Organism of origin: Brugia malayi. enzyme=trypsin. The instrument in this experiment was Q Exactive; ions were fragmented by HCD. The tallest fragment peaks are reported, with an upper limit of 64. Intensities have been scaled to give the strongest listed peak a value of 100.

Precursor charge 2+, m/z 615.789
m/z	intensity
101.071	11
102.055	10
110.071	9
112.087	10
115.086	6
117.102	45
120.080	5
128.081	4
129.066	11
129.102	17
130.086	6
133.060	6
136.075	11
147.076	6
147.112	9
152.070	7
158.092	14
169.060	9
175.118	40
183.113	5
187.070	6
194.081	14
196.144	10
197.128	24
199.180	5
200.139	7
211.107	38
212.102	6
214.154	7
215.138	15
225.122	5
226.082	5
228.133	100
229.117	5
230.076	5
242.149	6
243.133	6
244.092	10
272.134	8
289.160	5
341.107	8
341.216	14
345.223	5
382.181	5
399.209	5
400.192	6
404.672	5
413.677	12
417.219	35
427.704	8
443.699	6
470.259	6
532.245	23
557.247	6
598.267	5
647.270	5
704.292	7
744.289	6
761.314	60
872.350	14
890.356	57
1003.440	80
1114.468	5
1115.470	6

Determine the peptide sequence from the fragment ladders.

Converting the precursor at m/z 615.789 (2+) to neutral mass gives 1229.563 Da.

Beginning at water plus a proton (19.018), read the y ions from the C-terminus:
y1 175.118: +156.100 = R
y2 289.160: +114.042 = N
y3 417.219: +128.059 = Q
y4 532.245: +115.026 = D
y5 647.270: +115.025 = D
y6 704.292: +57.022 = G
y7 761.314: +57.022 = G
y8 890.356: +129.042 = E
y9 1003.440: +113.084 = L/I
How far from the last y ion to MH+? 227.13 = a mass that would fit A + R, or L/I + N, or Q + V

The b series goes from the N-terminus, and its starting value is a proton (1.007):
b2 228.133: +227.126 = a mass that would fit A + R, or L/I + N, or Q + V
b3 341.216: +113.083 = L/I
b4 470.259: +129.043 = E

Combined: {227.126}LEGGDDQNR. These steps give only the mass of each gap. L = Leu or Ile.

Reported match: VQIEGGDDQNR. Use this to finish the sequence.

227.126 = VQ (calculated 227.127)
Its calculated mass is 1229.564 Da, and the precursor gives 1229.563.

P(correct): 0.99
Annotated peaks: 228.133 [b2], 1003.440 [y9], 761.314 [y7], 890.356 [y8], 175.118 [y1], 211.107 [b2-NH3], 417.219 [y3], 532.245 [y4], 215.138 [int IE-CO], 872.350 [y8-H2O], 341.216 [b3], 158.092 [y1-NH3], 101.071 [immonium Q], 244.092 [int DQ], 112.087 [immonium R-NH3], 102.055 [immonium E], 169.060 [int EG-H2O], 272.134 [y2-NH3], 200.139 [a2], 214.154 [int QI-CO], 704.292 [y6], 242.149 [int QI], 744.289 [y7-NH3], 187.070 [int EG], 557.247 [y10-H2O++], 243.133 [int IE], 470.259 [b4], 400.192 [y3-NH3], 1115.470 [y10-NH3 13C], 1114.468 [y10-NH3], 230.076 [int GGD], 647.270 [y5], 225.122 [int IE-H2O], 289.160 [y2], 399.209 [y3-H2O]